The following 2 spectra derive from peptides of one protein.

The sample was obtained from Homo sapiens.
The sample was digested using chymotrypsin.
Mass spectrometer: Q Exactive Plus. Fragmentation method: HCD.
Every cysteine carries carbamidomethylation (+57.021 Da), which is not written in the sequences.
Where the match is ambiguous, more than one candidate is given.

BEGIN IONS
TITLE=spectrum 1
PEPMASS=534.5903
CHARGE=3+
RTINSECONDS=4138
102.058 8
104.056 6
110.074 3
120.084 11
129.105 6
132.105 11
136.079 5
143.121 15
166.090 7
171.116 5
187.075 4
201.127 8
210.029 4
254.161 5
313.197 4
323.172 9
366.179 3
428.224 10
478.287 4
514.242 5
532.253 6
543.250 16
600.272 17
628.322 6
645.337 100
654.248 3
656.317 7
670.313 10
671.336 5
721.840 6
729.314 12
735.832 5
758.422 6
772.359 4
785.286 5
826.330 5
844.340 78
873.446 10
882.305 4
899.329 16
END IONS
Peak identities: 254.161 [internal PR], 313.197 [b3], 323.172 [y5++], 428.224 [b4], 514.242 [internal PREM], 543.250 [b5], 600.272 [b6], 645.337 [y5], 670.313 [b12++], 729.314 [b7], 735.832 [b13++], 758.422 [y6], 826.330 [b8-H2O], 844.340 [b8], 873.446 [y7]
Ranked matches:
- RGVDDGEDIPREML (confidence 99%)

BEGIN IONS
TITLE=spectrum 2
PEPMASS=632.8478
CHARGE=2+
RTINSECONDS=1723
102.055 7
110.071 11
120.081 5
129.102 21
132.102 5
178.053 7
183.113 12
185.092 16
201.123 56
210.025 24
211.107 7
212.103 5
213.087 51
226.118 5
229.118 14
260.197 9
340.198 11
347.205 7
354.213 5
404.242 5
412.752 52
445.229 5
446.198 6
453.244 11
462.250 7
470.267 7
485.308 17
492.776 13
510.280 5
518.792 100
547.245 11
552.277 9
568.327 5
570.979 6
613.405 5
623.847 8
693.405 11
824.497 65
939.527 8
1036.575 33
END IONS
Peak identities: 102.055 [a1], 132.102 [y1], 185.092 [internal PD-CO], 201.123 [a2], 211.107 [b2-H2O], 212.103 [internal PN], 213.087 [internal PD], 226.118 [internal PQ], 229.118 [b2], 260.197 [y2], 340.198 [internal PNK], 354.213 [internal KPQ], 404.242 [y7-NH3++], 412.752 [y7++], 470.267 [y8++], 485.308 [y4], 510.280 [y9-NH3++], 518.792 [y9++], 552.277 [internal PDPNK], 568.327 [y10++], 613.405 [y5], 623.847 [parent-H2O++], 693.405 [internal PNKPQK], 824.497 [y7], 939.527 [y8], 1036.575 [y9]
Ranked matches:
- EVPDPNKPQKL (confidence 99%)

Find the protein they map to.
IQ motif and SEC7 domain-containing protein 1 (IQSEC1, Q6DN90).

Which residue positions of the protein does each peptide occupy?
RGVDDGEDIPREML (687-700), EVPDPNKPQKL (761-771).

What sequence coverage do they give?
25 of its 963 residues (3%).